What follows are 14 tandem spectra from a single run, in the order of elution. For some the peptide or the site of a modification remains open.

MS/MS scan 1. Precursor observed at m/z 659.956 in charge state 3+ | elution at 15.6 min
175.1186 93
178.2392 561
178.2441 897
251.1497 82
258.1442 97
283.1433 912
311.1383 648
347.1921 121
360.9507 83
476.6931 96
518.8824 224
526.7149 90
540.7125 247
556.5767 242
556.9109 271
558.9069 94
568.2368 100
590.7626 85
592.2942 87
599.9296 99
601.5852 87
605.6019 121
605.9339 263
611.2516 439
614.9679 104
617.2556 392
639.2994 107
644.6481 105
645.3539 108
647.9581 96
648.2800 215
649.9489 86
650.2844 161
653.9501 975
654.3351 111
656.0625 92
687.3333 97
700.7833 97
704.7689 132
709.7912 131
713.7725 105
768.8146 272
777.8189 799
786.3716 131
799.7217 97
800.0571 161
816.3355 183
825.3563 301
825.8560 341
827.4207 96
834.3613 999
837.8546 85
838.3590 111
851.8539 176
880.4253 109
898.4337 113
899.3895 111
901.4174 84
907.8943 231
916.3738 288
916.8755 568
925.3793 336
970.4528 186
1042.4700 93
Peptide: YFLHQSHEEREHAEK with a calcium ion in place of two protons (+37.947 Da); the site is not settled
Confidence: high, 90%
Organism: Homo sapiens
Explained peaks: int(LH) 251.1497 | y_2-18 258.1442 | a_2 283.1433 | b_2 311.1383 | y_3 347.1921 | y_12^3 518.8824 | b_8^2 540.7125 | y_13^3 556.5767 | y_13^3+i 556.9109 | y_14^3 605.6019 | y_14^3+i 605.9339 | p-18^3 653.9501 | y_11-17^2 700.7833 | y_12-18^2 768.8146 | y_12^2 777.8189 | b_12^2 816.3355 | y_13-18^2 825.3563 | y_13-17^2 825.8560 | y_13^2 834.3613 | b_13^2 851.8539 | y_7-18 880.4253 | y_7 898.4337 | y_14-17^2 899.3895 | y_14^2 907.8943 | b_14^2 916.3738 | b_14^2+i 916.8755

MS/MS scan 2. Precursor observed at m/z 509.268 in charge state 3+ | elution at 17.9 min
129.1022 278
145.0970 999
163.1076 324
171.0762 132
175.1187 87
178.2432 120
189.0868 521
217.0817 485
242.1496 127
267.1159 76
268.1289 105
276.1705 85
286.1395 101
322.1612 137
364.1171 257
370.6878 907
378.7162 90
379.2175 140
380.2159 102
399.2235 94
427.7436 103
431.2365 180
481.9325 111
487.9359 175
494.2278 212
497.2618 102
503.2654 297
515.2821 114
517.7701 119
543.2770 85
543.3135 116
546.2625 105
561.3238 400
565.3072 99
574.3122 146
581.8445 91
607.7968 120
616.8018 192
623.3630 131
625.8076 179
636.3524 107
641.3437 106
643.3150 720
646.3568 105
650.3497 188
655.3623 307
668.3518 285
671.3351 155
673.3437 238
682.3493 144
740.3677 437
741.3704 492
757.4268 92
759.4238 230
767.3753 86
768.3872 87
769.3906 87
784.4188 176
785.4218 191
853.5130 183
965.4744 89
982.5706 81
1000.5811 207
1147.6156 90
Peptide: no confident match

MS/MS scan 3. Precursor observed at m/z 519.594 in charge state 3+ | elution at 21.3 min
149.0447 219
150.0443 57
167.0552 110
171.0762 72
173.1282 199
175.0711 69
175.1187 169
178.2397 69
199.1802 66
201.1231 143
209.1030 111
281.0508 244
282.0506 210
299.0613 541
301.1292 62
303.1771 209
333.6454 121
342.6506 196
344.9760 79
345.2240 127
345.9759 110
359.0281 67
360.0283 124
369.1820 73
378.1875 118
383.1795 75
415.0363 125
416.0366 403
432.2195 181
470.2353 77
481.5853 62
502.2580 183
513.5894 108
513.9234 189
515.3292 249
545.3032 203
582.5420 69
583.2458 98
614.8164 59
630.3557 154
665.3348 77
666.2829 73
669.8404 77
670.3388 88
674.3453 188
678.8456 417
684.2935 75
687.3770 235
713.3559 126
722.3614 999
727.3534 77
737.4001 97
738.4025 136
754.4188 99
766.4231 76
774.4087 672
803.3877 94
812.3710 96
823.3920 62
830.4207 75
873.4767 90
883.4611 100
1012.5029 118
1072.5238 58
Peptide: DSKDHTVSGN[Deamidated]GLGIR
Confidence: very high, 99%
Bond coverage: 8 of 14; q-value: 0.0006; Organism: Homo sapiens
Explained peaks: a_2 175.0711 | y_1 175.1187 | b_6-18^2 333.6454 | b_6^2 342.6506 | y_3 345.2240 | b_7-18^2 383.1795 | p-18^3 513.5894 | p-18^3+i 513.9234 | y_5 515.3292 | b_5 583.2458 | y_6 630.3557 | b_6-18 666.2829 | b_6 684.2935 | y_7 687.3770 | y_8 774.4087 | y_9 873.4767

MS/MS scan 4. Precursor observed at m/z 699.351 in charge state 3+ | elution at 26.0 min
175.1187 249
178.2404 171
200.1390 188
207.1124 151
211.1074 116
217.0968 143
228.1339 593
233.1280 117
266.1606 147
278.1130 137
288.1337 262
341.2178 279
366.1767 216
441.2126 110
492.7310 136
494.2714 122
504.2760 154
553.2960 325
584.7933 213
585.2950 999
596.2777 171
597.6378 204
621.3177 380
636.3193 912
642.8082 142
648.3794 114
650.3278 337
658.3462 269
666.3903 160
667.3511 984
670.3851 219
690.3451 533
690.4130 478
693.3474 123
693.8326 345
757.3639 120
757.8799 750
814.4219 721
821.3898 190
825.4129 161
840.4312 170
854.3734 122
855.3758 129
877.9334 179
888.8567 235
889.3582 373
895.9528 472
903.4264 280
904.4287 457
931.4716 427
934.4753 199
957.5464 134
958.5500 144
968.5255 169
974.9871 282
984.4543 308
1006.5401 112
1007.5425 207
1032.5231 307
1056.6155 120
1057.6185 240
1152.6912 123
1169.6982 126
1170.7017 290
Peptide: FSAYIKN[Deamidated]SRPEANEALER
Confidence: high, 90%
Bond coverage: 8 of 17; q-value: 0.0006; Organism: Homo sapiens
Explained peaks: y_1 175.1187 | a_2 207.1124 | b_2-18 217.0968 | b_3-18 288.1337 | y_15^3 597.6378 | y_16^3 621.3177 | y_11^2 636.3193 | y_17^3 650.3278 | p-18^3 693.3474 | y_12^2 693.8326 | y_13^2 757.8799 | y_14^2 814.4219 | b_7 825.4129 | y_15^2 895.9528 | y_16^2 931.4716 | y_17^2 974.9871

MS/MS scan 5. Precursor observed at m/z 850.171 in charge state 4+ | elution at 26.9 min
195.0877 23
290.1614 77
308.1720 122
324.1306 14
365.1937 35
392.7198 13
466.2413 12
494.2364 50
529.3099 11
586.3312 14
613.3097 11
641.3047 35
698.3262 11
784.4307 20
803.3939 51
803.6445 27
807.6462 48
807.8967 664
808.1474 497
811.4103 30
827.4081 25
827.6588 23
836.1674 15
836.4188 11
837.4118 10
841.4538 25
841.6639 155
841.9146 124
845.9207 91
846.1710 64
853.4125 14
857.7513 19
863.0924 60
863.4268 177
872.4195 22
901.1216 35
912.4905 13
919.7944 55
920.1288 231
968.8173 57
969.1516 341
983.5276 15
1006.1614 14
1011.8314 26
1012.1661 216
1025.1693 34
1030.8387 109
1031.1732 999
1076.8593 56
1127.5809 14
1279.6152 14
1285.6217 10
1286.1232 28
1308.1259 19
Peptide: GLHGEFGLP[Oxidation]GP[Oxidation]AGPRGERGPP[Oxidation]GESGAAGPTGPIGSR
Confidence: very low, 10%
Other contenders: GLHGEFGLP[Oxidation]GPAGP[Oxidation]RGERGPP[Oxidation]GESGAAGPTGPIGSR (very low, 10%); GLHGEFGLP[Oxidation]GPAGPRGERGP[Oxidation]P[Oxidation]GESGAAGPTGPIGSR (very low, 10%); another sequence or form (moderate, 70%)
Same sequence; the site is what is uncertain.
Explained peaks for the first candidate: b_3-18 290.1614 | b_3 308.1720 | b_4 365.1937 | y_8^2 392.7198 | a_5 466.2413 | b_5 494.2364 | y_5 529.3099 | y_6 586.3312 | a_6 613.3097 | b_6 641.3047 | b_7 698.3262 | y_8 784.4307 | y_34^4 807.6462 | b_8 811.4103 | y_9 841.4538 | p-17^4 845.9207 | p-17^4+i 846.1710 | y_28^3 863.0924 | y_28^3+i 863.4268 | y_10 912.4905 | y_30^3 919.7944 | y_31^3 968.8173 | y_11 983.5276 | y_32^3 1011.8314 | y_33^3 1030.8387 | y_13 1127.5809 | y_28-17^2 1285.6217 | y_28-17^2+i 1286.1232

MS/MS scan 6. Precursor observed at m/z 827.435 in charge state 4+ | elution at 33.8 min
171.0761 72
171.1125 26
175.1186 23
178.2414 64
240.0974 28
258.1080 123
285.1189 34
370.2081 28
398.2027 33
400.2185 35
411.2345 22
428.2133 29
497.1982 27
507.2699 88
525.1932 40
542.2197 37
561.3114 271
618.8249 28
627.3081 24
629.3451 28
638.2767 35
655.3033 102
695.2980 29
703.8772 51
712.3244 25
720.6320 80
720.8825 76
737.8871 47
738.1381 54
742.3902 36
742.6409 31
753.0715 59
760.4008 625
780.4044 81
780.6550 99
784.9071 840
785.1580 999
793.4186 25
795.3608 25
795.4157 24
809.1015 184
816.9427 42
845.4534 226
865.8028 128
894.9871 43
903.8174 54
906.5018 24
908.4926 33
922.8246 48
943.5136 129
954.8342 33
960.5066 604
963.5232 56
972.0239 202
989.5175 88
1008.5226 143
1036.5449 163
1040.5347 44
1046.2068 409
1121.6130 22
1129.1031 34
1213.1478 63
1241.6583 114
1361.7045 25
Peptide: GLP[Oxidation]GSP[Oxidation]GNIGPAGKEGPVGLP[Oxidation]GIDGRP[Oxidation]GPIGPAGAR
Confidence: low, 60%
Other contenders: another sequence or form (low, 40%)
Explained peaks: int(P[Oxidation]G) 171.0761 | b_2 171.1125 | y_1 175.1186 | int(P[Oxidation]GS-18) 240.0974 | int(P[Oxidation]GS) 258.1080 | int(P[Oxidation]GN) 285.1189 | int(P[Oxidation]GNI) 398.2027 | a_5 400.2185 | b_5 428.2133 | y_16^3 507.2699 | int(P[Oxidation]GSP[Oxidation]GN) 542.2197 | y_12^2 561.3114 | y_13^2 618.8249 | y_20^3 629.3451 | b_8-17 695.2980 | y_15^2 703.8772 | b_8 712.3244 | y_24^3 753.0715 | y_16^2 760.4008 | y_34^4 784.9071 | y_34^4+i 785.1580 | y_26^3 809.1015 | y_17^2 816.9427 | y_18^2 845.4534 | y_28^3 865.8028 | y_19^2 894.9871 | y_29^3 903.8174 | y_10 908.4926 | y_30^3 922.8246 | y_20^2 943.5136 | y_31^3 960.5066 | y_21^2 972.0239 | y_32^3 989.5175 | y_33^3 1008.5226 | y_22^2 1036.5449 | y_34^3 1046.2068 | y_12 1121.6130 | y_24^2 1129.1031 | y_26^2 1213.1478 | y_27^2 1241.6583

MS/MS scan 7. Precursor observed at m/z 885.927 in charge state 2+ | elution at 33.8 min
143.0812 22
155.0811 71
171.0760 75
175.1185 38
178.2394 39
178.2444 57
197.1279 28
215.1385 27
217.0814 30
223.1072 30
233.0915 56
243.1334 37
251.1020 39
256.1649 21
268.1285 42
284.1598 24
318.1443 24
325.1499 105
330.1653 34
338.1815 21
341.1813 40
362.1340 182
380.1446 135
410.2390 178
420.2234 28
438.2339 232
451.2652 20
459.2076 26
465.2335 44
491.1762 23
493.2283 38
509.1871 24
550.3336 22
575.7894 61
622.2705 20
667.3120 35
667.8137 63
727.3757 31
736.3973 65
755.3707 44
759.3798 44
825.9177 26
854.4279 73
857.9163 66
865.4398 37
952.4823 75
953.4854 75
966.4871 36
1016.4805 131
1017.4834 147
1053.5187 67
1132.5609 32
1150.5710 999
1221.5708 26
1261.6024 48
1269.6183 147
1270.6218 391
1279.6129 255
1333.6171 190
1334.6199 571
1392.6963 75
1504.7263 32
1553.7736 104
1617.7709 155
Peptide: GPP[Oxidation]GLP[Oxidation]GFP[Oxidation]GSP[Oxidation]GPM[Oxidation]GIR
Confidence: very low, 25%
Other contenders: GPP[Oxidation]GLP[Oxidation]GFP[Oxidation]GSP[Oxidation]GP[Oxidation]MGIR (very low, 10%); another sequence or form (moderate, 65%)
Same sequence; the site is what is uncertain.
Explained peaks for the first candidate: b_2 155.0811 | y_1 175.1185 | b_3 268.1285 | int(P[Oxidation]GL) 284.1598 | int(P[Oxidation]GF) 318.1443 | b_4 325.1499 | int(GLP[Oxidation]G) 341.1813 | a_5 410.2390 | b_5-18 420.2234 | b_5 438.2339 | y_13^2 667.3120 | a_8 727.3757 | b_8 755.3707 | y_7 759.3798 | y_10-64 952.4823 | y_10-64+i 953.4854 | y_10 1016.4805 | y_10+i 1017.4834 | y_13-64 1269.6183 | y_13 1333.6171

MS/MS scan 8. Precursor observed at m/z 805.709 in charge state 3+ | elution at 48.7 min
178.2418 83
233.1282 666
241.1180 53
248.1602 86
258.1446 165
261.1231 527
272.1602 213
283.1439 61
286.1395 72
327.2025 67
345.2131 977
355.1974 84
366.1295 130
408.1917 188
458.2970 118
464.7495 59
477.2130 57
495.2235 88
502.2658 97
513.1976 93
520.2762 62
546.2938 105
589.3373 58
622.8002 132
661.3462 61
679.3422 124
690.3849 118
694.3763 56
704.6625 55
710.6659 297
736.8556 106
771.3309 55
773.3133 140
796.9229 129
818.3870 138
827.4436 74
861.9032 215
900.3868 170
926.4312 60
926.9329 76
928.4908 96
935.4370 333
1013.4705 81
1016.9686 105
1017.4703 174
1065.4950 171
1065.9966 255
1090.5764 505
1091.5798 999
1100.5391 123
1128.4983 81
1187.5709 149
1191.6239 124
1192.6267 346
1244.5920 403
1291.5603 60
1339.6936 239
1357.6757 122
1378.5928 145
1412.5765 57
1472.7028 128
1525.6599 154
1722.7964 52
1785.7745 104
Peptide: N[Deamidated]GLPYFSYDLGSGDTHTMIPTK
Confidence: high, 95%
Bond coverage: 17 of 21; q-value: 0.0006; Organism: Homo sapiens
Explained peaks: int(PY-28) 233.1282 | y_2 248.1602 | a_3 258.1446 | int(PY) 261.1231 | b_3 286.1395 | y_3-18 327.2025 | y_3 345.2131 | int(SYD) 366.1295 | int(PYF) 408.1917 | y_4 458.2970 | y_8^2 464.7495 | int(PYFS) 495.2235 | int(FSYD) 513.1976 | y_5 589.3373 | y_12^2 622.8002 | y_13^2 679.3422 | y_6 690.3849 | y_19^3 710.6659 | y_14^2 736.8556 | int(PYFSYD) 773.3133 | y_15^2 818.3870 | y_7 827.4436 | y_16^2 861.9032 | y_17-18^2 926.4312 | y_17-18^2+i 926.9329 | y_8 928.4908 | y_17^2 935.4370 | y_18^2 1016.9686 | y_18^2+i 1017.4703 | y_19^2 1065.4950 | y_19^2+i 1065.9966 | y_10 1100.5391 | y_11 1187.5709 | y_12 1244.5920 | y_13 1357.6757 | y_14 1472.7028 | y_16 1722.7964

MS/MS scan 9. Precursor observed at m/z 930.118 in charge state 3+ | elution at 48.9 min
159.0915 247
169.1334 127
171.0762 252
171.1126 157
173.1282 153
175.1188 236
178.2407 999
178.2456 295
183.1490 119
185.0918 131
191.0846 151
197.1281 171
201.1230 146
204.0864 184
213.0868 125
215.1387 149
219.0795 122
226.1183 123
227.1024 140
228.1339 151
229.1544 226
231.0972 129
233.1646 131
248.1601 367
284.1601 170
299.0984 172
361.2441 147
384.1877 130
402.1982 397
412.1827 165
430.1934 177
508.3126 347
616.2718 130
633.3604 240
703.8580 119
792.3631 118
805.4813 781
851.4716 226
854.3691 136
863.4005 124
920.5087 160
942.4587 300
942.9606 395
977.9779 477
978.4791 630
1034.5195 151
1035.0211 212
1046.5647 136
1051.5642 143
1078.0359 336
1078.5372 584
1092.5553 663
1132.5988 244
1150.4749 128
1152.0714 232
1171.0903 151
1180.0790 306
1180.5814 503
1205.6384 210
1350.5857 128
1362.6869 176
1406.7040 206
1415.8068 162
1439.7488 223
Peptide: GN[Deamidated]SGLGFSIAGGTDNPHIGDDPSIFITK
Confidence: high, 85%
Other contenders: another sequence or form (very low, 15%)
Bond coverage: 13 of 27; Organism: Homo sapiens
Explained peaks: int(GLG) 228.1339 | y_2 248.1601 | b_4-18 299.0984 | y_3 361.2441 | a_5 402.1982 | b_5-18 412.1827 | b_5 430.1934 | y_4 508.3126 | b_7-18 616.2718 | b_17^2 792.3631 | y_7 805.4813 | y_8 920.5087 | y_18^2 942.4587 | y_18^2+i 942.9606 | y_19^2 977.9779 | y_19^2+i 978.4791 | y_20^2 1034.5195 | y_20^2+i 1035.0211 | y_21^2 1078.0359 | y_21^2+i 1078.5372 | y_10 1092.5553 | y_23^2 1180.0790 | y_23^2+i 1180.5814 | y_11 1205.6384 | y_13 1439.7488

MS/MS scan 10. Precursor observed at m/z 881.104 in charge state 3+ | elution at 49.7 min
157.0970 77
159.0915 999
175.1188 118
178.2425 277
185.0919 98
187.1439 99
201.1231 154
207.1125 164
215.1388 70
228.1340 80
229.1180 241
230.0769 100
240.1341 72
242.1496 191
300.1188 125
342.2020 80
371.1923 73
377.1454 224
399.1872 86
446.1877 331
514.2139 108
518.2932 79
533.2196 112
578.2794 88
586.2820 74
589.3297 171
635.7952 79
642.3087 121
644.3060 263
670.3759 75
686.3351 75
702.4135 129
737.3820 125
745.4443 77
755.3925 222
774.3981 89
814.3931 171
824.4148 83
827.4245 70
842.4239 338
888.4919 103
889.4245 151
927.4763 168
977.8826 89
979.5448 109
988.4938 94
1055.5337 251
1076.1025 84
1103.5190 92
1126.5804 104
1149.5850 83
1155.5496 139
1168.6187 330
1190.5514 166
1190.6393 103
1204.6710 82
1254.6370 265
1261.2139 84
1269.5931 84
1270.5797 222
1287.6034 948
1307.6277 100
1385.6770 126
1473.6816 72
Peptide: VELSEQQLQLWPSDVDKLSPTDN
Confidence: very high, 99%
Bond coverage: 15 of 22; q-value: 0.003; Organism: Homo sapiens
Explained peaks: int(PS-28) 157.0970 | immonium W 159.0915 | int(PS) 185.0919 | a_2 201.1231 | b_2 229.1180 | y_2-18 230.0769 | int(QL) 242.1496 | int(PSD) 300.1188 | b_3 342.2020 | int(PSDV) 399.1872 | y_4 446.1877 | int(PSDVD) 514.2139 | y_5 533.2196 | y_12-17^2 635.7952 | int(PSDVDK) 642.3087 | y_12^2 644.3060 | b_6 686.3351 | y_7 774.3981 | b_7 814.3931 | y_8 889.4245 | b_8 927.4763 | y_9 988.4938 | b_9 1055.5337 | y_10 1103.5190 | b_10 1168.6187 | y_11 1190.5514 | y_12-18 1269.5931 | y_12-17 1270.5797 | y_12 1287.6034 | y_13 1473.6816

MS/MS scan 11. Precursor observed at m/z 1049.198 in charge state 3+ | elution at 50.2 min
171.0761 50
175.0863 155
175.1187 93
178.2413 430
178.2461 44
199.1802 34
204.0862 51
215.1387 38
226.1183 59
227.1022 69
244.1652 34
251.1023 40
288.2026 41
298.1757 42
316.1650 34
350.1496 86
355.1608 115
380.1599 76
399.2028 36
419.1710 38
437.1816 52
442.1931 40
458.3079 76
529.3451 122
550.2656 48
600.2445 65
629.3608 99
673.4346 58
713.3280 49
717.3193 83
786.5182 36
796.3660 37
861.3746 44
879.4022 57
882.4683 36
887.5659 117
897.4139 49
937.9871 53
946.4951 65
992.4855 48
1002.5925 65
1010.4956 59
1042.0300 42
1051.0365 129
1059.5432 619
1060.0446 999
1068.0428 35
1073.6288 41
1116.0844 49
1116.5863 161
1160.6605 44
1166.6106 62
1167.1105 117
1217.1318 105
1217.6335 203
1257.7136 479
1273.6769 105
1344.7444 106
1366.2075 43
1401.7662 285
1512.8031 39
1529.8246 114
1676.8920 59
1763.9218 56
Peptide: unknown

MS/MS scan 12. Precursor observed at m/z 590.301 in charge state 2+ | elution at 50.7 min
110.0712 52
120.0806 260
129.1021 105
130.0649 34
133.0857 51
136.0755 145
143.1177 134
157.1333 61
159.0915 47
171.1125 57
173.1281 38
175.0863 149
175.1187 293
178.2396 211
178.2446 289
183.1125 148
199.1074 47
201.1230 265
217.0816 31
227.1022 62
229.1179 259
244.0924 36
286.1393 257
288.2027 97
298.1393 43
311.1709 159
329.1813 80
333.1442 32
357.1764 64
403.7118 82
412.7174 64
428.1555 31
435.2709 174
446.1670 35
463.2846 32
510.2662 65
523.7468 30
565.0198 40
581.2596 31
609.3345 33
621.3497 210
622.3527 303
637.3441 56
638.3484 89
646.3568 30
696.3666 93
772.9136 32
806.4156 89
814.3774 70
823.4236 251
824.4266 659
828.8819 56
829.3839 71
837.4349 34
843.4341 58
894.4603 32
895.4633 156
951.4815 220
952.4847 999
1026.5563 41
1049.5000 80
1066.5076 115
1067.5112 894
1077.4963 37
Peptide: LDGAW[Oxidation]WFLR
Confidence: low, 55%
Other contenders: LDGAWW[Oxidation]FLR (very low, 20%); another sequence or form (very low, 25%)
Same sequence; the site is what is uncertain.
Explained peaks for the first candidate: immonium F 120.0806 | immonium W 159.0915 | y_1 175.1187 | a_2 201.1230 | b_2 229.1179 | int(DGA) 244.0924 | b_3 286.1393 | y_2 288.2027 | a_4 329.1813 | b_4 357.1764 | y_3 435.2709 | int(DGAW[Oxidation]) 446.1670 | y_4 621.3497 | y_5 823.4236 | y_6 894.4603 | y_7 951.4815 | y_8 1066.5076

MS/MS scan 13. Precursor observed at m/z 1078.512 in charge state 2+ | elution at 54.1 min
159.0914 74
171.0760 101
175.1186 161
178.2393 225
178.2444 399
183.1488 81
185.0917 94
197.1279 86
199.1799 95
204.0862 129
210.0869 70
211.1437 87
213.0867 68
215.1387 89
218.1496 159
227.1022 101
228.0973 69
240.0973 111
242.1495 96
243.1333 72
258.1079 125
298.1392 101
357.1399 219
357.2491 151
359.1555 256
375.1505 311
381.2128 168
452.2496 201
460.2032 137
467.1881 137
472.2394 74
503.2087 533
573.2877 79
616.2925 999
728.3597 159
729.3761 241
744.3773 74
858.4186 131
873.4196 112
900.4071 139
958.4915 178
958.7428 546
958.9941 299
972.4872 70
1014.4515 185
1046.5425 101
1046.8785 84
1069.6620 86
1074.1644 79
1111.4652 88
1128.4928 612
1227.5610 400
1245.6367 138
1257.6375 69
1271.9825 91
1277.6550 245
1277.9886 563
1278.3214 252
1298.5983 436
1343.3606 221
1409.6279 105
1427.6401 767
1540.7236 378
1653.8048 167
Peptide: [Carbamyl]-TTEQLIEAVNNGDFEAYAK
Confidence: high, 90%
Bond coverage: 13 of 18; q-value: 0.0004; Organism: Homo sapiens
Explained peaks: int(IE-28) 215.1387 | y_2 218.1496 | b_2-18 228.0973 | int(EQ-18) 240.0973 | int(QL) 242.1495 | int(IE) 243.1333 | int(EQ) 258.1079 | b_3-18 357.1399 | int(TEQ) 359.1555 | b_3 375.1505 | y_3 381.2128 | y_4 452.2496 | int(TEQL) 472.2394 | b_4 503.2087 | b_5 616.2925 | y_6 728.3597 | b_6 729.3761 | b_7 858.4186 | y_8 900.4071 | y_9 1014.4515 | y_10-17 1111.4652 | y_10 1128.4928 | y_11 1227.5610 | y_12 1298.5983 | y_13-18 1409.6279 | y_13 1427.6401 | y_14 1540.7236 | y_15 1653.8048

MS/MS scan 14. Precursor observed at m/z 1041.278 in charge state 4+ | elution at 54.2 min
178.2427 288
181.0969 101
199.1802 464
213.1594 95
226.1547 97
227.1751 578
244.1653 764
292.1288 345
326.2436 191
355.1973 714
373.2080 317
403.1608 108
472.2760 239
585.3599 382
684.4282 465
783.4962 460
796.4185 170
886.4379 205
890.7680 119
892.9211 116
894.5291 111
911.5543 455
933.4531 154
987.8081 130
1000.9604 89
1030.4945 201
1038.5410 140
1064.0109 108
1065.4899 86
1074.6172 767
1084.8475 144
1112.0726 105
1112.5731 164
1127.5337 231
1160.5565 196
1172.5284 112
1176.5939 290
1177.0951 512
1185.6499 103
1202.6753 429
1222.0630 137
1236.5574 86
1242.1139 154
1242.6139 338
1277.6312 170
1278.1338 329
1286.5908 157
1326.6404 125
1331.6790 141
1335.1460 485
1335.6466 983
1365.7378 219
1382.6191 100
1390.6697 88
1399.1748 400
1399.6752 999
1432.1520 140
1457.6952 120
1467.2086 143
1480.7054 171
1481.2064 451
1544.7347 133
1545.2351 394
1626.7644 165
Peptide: ILVLDDTNHER[Deamidated]ERLEQLFEMADQYQYQVVLVEPK
Confidence: low, 45%
Other contenders: ILVLDDTN[Deamidated]HERERLEQLFEMADQYQYQVVLVEPK (very low, 20%); ILVLDDTNHERERLEQ[Deamidated]LFEMADQYQYQVVLVEPK (very low, 15%); ILVLDDTNHERER[Deamidated]LEQLFEMADQYQYQVVLVEPK (very low, 15%)
Same sequence; the site is what is uncertain.
Organism: Homo sapiens
Explained peaks for the first candidate: a_2 199.1802 | int(LV) 213.1594 | y_2-18 226.1547 | b_2 227.1751 | y_2 244.1653 | int(QY) 292.1288 | b_3 326.2436 | y_3-18 355.1973 | y_3 373.2080 | y_4 472.2760 | y_5 585.3599 | y_6 684.4282 | y_7 783.4962 | y_8-17 894.5291 | y_8 911.5543 | b_17^2 1038.5410 | y_9 1074.6172 | b_18^2 1112.0726 | b_18^2+i 1112.5731 | b_19^2 1176.5939 | b_19^2+i 1177.0951 | y_10-17 1185.6499 | y_10 1202.6753 | b_20^2 1242.1139 | b_20^2+i 1242.6139 | b_21^2 1277.6312 | b_21^2+i 1278.1338 | b_22-17^2 1326.6404 | b_22^2 1335.1460 | b_22^2+i 1335.6466 | y_11 1365.7378 | b_23-17^2 1390.6697 | b_23^2 1399.1748 | b_23^2+i 1399.6752 | b_24^2 1480.7054 | b_24^2+i 1481.2064 | b_25^2 1544.7347 | b_25^2+i 1545.2351

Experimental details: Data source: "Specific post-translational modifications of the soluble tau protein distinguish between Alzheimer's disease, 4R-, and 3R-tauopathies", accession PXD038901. In terms of species, the sample is from Homo sapiens. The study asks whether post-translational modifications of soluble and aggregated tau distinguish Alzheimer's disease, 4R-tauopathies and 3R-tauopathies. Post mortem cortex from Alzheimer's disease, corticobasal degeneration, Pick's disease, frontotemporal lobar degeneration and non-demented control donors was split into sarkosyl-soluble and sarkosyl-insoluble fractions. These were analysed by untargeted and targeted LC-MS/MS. Digest: trypsin. The mass spectrometer used was Orbitrap Fusion Lumos, with HCD as the fragmentation method.